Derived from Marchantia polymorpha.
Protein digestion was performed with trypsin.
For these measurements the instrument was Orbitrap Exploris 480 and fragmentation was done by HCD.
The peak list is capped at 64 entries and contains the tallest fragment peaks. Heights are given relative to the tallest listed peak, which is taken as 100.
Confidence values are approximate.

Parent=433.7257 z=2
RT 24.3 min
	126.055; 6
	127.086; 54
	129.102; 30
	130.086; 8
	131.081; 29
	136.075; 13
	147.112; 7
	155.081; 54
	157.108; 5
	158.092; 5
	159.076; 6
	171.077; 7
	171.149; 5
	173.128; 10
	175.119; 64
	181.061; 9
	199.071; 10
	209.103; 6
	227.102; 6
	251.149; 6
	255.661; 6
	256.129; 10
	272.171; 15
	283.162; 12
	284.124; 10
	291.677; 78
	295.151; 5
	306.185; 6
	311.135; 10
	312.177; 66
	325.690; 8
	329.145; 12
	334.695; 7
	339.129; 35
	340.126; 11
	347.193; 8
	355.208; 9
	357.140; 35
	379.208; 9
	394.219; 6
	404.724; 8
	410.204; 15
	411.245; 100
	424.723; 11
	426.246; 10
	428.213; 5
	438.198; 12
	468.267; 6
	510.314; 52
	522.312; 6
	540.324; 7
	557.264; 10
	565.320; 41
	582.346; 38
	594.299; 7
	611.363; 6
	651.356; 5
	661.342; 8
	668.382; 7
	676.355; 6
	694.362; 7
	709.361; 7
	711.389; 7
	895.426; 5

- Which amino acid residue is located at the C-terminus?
  Arginine, written R.

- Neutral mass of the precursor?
  865.437 Da, which is the difference m/z − 1.00728 multiplied by 2.

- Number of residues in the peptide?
  It contains 8 residues.

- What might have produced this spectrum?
  [Gln->pyro-Glu]-QSGTVVHR
Probability: 99%

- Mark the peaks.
  int. GT-CO 131.08
y1-H2O 157.11
y1-NH3 158.09
int. GT 159.08
a2 171.08
y1 175.12
b2-H2O 181.06
b2 199.07
y4++ 255.66
y2-NH3 295.15
y5++ 306.19
y2 312.18
y6-H2O++ 325.69
a4 329.15
y6++ 334.70
b4-H2O 339.13
b4 357.14
y3-NH3 394.22
y3 411.25
precursor-H2O++ 424.72
b5-H2O 438.20
y4 510.31
y5 611.36
y6-NH3 651.36
y6 668.38

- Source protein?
  CYRIA/CYRIB Rac1 binding domain-containing protein (Mp_5g00460, A0AAF6BDG3), residues 1215 to 1222.

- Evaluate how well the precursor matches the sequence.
  The calculated value is m/z 433.7276, and the resulting error is -4.3 ppm.

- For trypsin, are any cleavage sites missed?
  None.